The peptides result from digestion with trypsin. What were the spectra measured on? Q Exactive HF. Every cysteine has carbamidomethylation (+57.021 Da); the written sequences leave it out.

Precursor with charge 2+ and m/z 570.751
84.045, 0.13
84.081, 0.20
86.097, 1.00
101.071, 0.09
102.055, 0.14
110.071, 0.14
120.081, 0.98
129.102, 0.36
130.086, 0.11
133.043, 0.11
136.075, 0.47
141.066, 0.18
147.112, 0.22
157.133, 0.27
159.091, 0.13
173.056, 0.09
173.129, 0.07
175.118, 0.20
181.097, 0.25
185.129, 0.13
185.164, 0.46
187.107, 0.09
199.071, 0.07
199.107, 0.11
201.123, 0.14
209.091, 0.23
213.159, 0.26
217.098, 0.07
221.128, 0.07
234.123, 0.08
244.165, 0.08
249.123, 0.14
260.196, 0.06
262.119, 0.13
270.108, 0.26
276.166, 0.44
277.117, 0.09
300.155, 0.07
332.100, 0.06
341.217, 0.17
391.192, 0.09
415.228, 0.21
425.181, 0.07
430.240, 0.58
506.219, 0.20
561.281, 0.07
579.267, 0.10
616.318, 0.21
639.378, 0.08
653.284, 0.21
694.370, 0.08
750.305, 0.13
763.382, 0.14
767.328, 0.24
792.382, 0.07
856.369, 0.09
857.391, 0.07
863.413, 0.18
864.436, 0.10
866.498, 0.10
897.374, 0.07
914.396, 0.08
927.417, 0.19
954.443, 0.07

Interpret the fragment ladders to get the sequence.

From precursor m/z 570.751 and charge 2+, the neutral mass comes to 1139.487 Da.

y ladder, starting at 19.018 for water plus a proton, read from the C-terminus:
y1 175.118: +156.100 = R
y2 276.166: +101.048 = T
y3 391.192: +115.026 = D
y4 506.219: +115.027 = D
y5 653.284: +147.065 = F
y6 767.328: +114.044 = N
y7 914.396: +147.068 = F
Taking the last y ion from MH+ leaves 226.10 = a gap that fits E + P (order open)

The steps fix <gap 226.10>FNFDDTR, where a mass stands for residues that they leave open.

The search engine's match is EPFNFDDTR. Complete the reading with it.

EP accounts for the 226.10 gap (calc. 226.095).
Calculated mass 1139.488 Da; observed 1139.487 Da.

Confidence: 99%
Peaks accounted for: imm(E-H2O) 84.045, a1 102.055, imm(F) 120.081, y1 175.118, a2 199.107, b2-H2O 209.091, y2 276.166, y3 391.192, y4 506.219, y5 653.284, b6 750.305, y6 767.328, y7-NH3 897.374, y7 914.396